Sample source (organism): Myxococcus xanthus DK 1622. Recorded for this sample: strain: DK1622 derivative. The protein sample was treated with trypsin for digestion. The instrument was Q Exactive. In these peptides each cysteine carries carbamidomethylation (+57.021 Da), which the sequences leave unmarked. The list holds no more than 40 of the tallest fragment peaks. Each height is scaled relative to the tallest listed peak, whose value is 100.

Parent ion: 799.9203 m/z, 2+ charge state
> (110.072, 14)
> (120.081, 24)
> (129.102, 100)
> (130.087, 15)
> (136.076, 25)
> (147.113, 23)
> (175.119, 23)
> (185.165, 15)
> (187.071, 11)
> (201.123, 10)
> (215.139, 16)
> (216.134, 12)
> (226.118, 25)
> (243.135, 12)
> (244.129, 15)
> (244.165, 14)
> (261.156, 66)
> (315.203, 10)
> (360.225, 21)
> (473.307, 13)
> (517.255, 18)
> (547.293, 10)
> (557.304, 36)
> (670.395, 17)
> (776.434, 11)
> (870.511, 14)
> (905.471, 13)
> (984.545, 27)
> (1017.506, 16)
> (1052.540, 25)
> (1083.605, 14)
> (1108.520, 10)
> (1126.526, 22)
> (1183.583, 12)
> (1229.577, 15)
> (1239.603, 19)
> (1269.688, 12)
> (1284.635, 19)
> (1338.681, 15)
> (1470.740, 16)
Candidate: KSVTMFEMTALVNK - almost certain, 99%
Formula: C70H119N17O21S2
Calculated monoisotopic mass: 1597.8208 Da
Bonds covered: 11 of 13
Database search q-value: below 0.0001
From protein: DNA topoisomerase domain protein (MXAN_1532, Q1DC39)
Location: 89-102
Taxon: Myxococcus xanthus
Measured neutral mass: 1597.826 Da
Order not fixed by the main ion series: M8-A10
What each peak is: [(120.081, "immonium F"), (129.102, "y1-H2O"), (130.087, "y1-NH3"), (147.113, "y1"), (201.123, "VT internal"), (216.134, "b2"), (244.129, "y2-NH3"), (261.156, "y2"), (315.203, "b3"), (360.225, "y3"), (473.307, "y4"), (547.293, "b5"), (776.434, "y7"), (905.471, "y8"), (1052.540, "y9"), (1108.520, "b10-H2O"), (1126.526, "b10"), (1183.583, "y10"), (1239.603, "b11"), (1284.635, "y11"), (1338.681, "b12"), (1470.740, "y13")]